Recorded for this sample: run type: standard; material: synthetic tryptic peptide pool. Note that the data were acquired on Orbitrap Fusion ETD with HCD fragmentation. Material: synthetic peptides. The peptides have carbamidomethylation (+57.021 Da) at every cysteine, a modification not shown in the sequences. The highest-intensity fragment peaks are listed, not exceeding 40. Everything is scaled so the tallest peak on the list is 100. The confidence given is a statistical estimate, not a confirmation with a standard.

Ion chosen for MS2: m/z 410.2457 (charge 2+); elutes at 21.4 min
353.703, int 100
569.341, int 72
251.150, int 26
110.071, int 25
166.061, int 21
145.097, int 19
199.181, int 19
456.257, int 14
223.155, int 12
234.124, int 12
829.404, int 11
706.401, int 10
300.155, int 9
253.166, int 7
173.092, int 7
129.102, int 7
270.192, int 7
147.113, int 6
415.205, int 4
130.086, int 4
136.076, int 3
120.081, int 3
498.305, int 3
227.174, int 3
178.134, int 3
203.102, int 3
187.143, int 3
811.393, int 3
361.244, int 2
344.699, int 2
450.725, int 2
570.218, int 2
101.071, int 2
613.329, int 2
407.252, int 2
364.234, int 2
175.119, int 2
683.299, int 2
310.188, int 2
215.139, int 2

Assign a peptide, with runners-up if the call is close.
IHLRPPS, probability 95%

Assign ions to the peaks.
110.071 [H immonium], 203.102 [y2], 223.155 [a2], 251.150 [b2], 270.192 [internal LR], 300.155 [y3], 344.699 [y6-H2O²⁺], 353.703 [y6²⁺], 364.234 [b3], 407.252 [internal HLR], 456.257 [y4], 569.341 [y5], 706.401 [y6]

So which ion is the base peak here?
m/z 353.703 is y6²⁺: the last 6 residues (HLRPPS), charge 2+.

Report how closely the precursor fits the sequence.
Calculated m/z 410.2454 implies an error of +0.7 ppm.